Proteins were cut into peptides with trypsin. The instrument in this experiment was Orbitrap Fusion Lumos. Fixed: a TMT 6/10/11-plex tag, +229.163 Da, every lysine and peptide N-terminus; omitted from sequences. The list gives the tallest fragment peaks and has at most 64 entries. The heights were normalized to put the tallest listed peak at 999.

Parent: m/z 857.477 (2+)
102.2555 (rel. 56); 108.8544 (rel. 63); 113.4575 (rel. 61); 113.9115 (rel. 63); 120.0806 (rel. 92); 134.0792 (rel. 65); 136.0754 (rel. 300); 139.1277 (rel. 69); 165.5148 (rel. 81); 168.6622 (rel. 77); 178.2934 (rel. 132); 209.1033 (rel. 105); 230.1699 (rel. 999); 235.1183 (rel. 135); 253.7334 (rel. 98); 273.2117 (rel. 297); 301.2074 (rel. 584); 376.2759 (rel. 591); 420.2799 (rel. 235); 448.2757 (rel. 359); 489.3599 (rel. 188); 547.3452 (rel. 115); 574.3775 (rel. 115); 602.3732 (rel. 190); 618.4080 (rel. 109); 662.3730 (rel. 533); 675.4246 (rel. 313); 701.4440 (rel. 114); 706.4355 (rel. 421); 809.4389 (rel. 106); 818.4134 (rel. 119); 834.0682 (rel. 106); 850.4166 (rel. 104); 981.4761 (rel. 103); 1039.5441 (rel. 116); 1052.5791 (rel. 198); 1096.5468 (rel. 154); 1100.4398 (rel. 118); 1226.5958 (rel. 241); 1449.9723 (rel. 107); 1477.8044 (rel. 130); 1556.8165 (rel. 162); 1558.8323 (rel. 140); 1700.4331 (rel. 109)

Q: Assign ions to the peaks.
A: y1 at 376.2759 | y2 at 489.3599 | y3 at 618.4080 | y4 at 675.4246 | y7 at 1052.5791 | b1 at 301.2074 | b2 at 448.2757 | b3 at 547.3452 | b4 at 662.3730 | b5 at 809.4389 | b8 at 1096.5468 | a1 at 273.2117 | a2 at 420.2799 | imm. F at 120.0806 | whole tag at 230.1699

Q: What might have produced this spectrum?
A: AFVDFTEGEIK
Match probability: 0.99

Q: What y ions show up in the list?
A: y1, y2, y3, y4 and y7.

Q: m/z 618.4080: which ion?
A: The signal at m/z 618.4080 corresponds to y3, namely the last 3 residues (EIK), charge 1+.

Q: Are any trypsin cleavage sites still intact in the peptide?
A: Zero.